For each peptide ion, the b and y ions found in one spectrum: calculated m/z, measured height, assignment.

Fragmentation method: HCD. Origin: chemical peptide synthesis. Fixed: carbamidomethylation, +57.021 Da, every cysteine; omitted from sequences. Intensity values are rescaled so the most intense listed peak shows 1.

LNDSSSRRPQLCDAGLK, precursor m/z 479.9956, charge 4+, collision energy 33
```
601.964 [1.00] = y16^3,
563.949 [0.25] = y15^3,
388.255 [0.25] = y4,
147.113 [0.24] = y1,
525.607 [0.23] = y14^3,
829.389 [0.20] = b15^2,
590.957 [0.05] = b16^3,
260.197 [0.05] = y2,
765.360 [0.04] = b13^2,
627.831 [0.04] = b11^2,
317.218 [0.03] = y3,
663.313 [0.02] = y6,
228.134 [0.02] = b2,
776.397 [0.02] = y7,
503.282 [0.01] = y5,
496.596 [0.01] = y13^3,
1001.508 [0.01] = y9,
501.258 [0.01] = y9^2,
579.308 [0.01] = y10^2,
571.289 [0.01] = b10^2,
845.420 [0.01] = y15^2,
787.907 [0.01] = y14^2,
507.260 [0.01] = b9^2
```

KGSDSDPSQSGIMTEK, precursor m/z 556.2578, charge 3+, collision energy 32
```
590.242 [1.00] = b6,
765.381 [0.58] = y7,
678.349 [0.25] = y6,
508.244 [0.22] = y4,
377.203 [0.15] = y3,
774.326 [0.14] = b8,
147.113 [0.13] = y1,
893.440 [0.12] = y8,
344.151 [0.10] = b7^2,
276.155 [0.07] = y2,
687.294 [0.07] = b7,
475.215 [0.06] = b5,
902.385 [0.06] = b9,
388.183 [0.06] = b4,
621.328 [0.06] = y5,
539.266 [0.05] = y10^2,
980.472 [0.05] = y9,
387.667 [0.04] = b8^2,
495.212 [0.03] = b10^2,
1046.438 [0.03] = b11,
186.124 [0.02] = b2
```

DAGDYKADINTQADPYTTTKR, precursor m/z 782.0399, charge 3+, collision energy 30
```
866.473 [1.00] = y7,
433.740 [0.57] = y7^2,
1052.537 [0.32] = y9,
981.500 [0.26] = y8,
606.357 [0.24] = y5,
187.071 [0.21] = b2,
175.119 [0.19] = y1,
949.426 [0.18] = b9,
582.762 [0.15] = b11^2,
769.420 [0.14] = y6,
359.120 [0.13] = b4,
491.254 [0.10] = y8^2,
1180.596 [0.10] = y10,
1063.469 [0.10] = b10,
244.093 [0.07] = b3,
1478.639 [0.07] = b14,
682.310 [0.07] = b13^2,
522.183 [0.07] = b5,
641.325 [0.07] = y11^2,
1079.524 [0.07] = y19^2,
1164.517 [0.07] = b11,
650.278 [0.06] = b6,
721.315 [0.05] = b7,
698.347 [0.05] = y12^2,
404.262 [0.05] = y3,
505.309 [0.05] = y4,
532.238 [0.05] = b10^2,
526.772 [0.04] = y9^2,
911.968 [0.04] = y16^2
```

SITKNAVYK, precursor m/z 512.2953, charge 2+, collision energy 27
```
823.467 [1.00] = y7,
412.237 [0.81] = y7^2,
201.123 [0.37] = b2,
310.176 [0.35] = y2,
147.113 [0.31] = y1,
594.325 [0.22] = y5,
722.420 [0.22] = y6,
714.414 [0.18] = b7,
468.779 [0.09] = y8^2,
877.478 [0.09] = b8,
615.346 [0.08] = b6,
480.282 [0.07] = y4,
302.171 [0.06] = b3,
409.245 [0.04] = y3,
361.713 [0.03] = y6^2,
544.309 [0.02] = b5,
308.177 [0.01] = b6^2,
430.266 [0.01] = b4,
357.711 [0.01] = b7^2,
439.243 [0.01] = b8^2
```

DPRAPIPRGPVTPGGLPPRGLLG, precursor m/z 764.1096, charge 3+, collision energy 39
```
1033.615 [1.00] = y11,
709.436 [0.85] = y7,
961.570 [0.78] = y20^2,
926.052 [0.77] = y19^2,
936.562 [0.35] = y10,
677.883 [0.25] = b13^2,
820.983 [0.20] = y17^2,
612.383 [0.17] = y6,
189.123 [0.15] = y2,
1134.663 [0.14] = y12,
879.541 [0.14] = y9,
1387.806 [0.12] = y15,
617.369 [0.11] = y13^2,
515.330 [0.09] = y5,
822.520 [0.07] = y8,
355.221 [0.07] = y7^2,
517.311 [0.06] = y11^2
```